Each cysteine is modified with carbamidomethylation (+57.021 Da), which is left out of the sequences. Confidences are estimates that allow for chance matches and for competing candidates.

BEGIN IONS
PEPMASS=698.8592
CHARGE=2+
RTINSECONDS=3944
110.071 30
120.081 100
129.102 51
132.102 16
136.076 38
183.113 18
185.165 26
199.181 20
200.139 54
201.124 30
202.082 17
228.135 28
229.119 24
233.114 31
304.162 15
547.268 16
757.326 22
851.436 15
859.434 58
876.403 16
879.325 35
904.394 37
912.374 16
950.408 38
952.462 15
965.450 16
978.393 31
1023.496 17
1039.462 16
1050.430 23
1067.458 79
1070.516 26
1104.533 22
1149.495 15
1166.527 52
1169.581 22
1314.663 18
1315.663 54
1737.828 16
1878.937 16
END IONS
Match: NLVGNIDVYDKF (0.45)
Observed mass: 1395.704 Da
Peak assignments: 120.08 = imm(F), 136.08 = imm(Y), 200.14 = a2+, 228.14 = b2+, 1070.52 = y9+, 1169.58 = y10+

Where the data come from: Enzyme: trypsin. Acquisition was done on Orbitrap Exploris 480.